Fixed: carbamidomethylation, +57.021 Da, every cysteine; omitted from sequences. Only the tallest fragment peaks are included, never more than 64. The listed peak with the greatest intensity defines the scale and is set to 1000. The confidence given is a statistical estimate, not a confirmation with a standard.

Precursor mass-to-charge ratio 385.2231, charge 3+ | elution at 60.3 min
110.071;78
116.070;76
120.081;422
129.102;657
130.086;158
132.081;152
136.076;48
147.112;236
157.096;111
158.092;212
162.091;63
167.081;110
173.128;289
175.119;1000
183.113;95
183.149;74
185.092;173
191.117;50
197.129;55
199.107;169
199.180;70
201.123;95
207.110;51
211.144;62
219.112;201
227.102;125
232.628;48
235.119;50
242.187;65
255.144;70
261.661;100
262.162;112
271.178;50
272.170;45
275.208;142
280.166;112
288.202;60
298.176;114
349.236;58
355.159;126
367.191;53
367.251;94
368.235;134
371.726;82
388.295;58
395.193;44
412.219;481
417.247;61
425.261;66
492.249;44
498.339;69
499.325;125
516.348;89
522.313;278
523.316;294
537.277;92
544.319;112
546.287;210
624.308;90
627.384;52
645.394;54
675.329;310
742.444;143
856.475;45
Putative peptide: PSLNPEQLKK
Certainty: 0.99
Modifications: none; Formula: C51H88N14O16; Mass error: -2.4 ppm; Explained intensity: 35%; Backbone bonds with an ion: 8 of 9; Order taken from the database: P1-S2
Fragment annotation:
147.112,y1
275.208,y2
388.295,y3
516.348,y4
645.394,y5
742.444,y6
371.726,y6(2+)
185.092,b2
298.176,b3
412.219,b4
129.102,y1-H2O
130.086,y1-NH3
498.339,y4-H2O
499.325,y4-NH3
627.384,y5-H2O
167.081,b2-H2O
280.166,b3-H2O
395.193,b4-NH3
492.249,b5-NH3
157.096,a2
355.159,internal PEQ

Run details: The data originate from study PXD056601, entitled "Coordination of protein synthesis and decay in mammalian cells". Sample source (organism): Mus musculus. The protease used was trypsin. Fragmentation by HCD; spectra measured on Orbitrap Exploris 480.